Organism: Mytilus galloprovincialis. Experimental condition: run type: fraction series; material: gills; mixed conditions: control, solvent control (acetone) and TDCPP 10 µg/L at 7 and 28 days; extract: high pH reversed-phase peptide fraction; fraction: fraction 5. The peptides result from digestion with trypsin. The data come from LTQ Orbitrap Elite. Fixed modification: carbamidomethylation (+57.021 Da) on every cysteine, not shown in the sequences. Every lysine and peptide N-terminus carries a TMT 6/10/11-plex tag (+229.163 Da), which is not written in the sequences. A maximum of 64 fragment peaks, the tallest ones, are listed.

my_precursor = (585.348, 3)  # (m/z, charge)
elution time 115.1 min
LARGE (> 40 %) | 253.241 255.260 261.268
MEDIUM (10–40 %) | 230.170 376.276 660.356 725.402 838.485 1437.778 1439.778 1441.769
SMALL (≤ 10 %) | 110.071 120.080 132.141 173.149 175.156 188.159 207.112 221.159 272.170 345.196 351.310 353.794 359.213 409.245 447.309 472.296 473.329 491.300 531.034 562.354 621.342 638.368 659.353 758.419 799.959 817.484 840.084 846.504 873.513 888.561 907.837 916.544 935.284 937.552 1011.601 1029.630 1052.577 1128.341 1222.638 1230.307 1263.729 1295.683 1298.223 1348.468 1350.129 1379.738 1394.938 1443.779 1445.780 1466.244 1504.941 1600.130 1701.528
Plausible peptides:
1. DKDVLSFDK	99%
Mods: only the fixed ones
Elemental formula: C71[13C]12H135N14[15N]3O23
Backbone bonds with an ion: 8 of 8
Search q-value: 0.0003
Ion assignments:
376.276  y1
491.300  y2
638.368  y3
725.402  y4
838.485  y5
937.552  y6
1052.577  y7
345.196  b1
817.484  b3
409.245  b3++
916.544  b4
1029.630  b5
1263.729  b7
621.342  y3-NH3
120.080  imm F
230.170  intact tag